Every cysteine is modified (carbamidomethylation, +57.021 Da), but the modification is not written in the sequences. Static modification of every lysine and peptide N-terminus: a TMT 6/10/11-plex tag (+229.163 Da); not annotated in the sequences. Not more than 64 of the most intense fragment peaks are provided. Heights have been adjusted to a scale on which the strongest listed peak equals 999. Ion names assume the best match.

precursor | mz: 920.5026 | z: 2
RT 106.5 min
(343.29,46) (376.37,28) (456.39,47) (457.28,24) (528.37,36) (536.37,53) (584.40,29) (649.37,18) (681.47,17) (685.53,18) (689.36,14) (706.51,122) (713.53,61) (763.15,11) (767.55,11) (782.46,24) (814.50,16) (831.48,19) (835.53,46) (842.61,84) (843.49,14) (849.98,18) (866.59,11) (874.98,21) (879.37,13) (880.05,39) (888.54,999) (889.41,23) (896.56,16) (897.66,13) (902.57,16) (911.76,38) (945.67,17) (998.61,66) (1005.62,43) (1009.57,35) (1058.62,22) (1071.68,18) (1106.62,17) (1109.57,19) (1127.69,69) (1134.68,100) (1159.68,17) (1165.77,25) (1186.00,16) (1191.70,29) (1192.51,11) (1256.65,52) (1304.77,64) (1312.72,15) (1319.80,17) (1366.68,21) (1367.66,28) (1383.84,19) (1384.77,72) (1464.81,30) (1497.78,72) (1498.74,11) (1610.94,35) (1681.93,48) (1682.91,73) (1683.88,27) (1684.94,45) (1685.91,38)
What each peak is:
ion	m/z
b1	343.29
y1	376.37
b2	456.39
y2	536.37
b3	584.40
y4	706.51
b4	713.53
y5	835.53
b5	842.61
b5 13C	843.49
precursor-H2O²⁺	911.76
y6	998.61
b6	1005.62
y7	1127.69
b7	1134.68
b8	1191.70
b8 13C	1192.51
y8	1256.65
b9	1304.77
y9-H2O	1366.68
y9-NH3	1367.66
y9	1384.77
b10	1464.81
y10	1497.78
y10 13C	1498.74
Proposed peptides:
* LIQEEYEGICK - secure, 99%
Modified residues: only the fixed ones
Elemental formula: C76[13C]8H136N16[15N]2O25S
Error: +2.9 ppm
Intensity explained: 40%
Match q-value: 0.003
Organism: Homo sapiens
Measured neutral mass: 1838.991 Da
Stretches of unproven order: none

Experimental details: This one is from Homo sapiens. Sample conditions: run type: fraction series; strain: Jurkat; material: cells; health: T-cell acute lymphoblastic leukemia cell line; time: 4 hours; tmt channels: vehicle (DMSO) x3, ALV1 1 µM, ALV2 1 µM; fraction: 11. Cleavage enzyme: trypsin. Instrument: Orbitrap Fusion Lumos (fragmentation by CID). Low-resolution MS/MS; allow 0.5 m/z on fragment masses.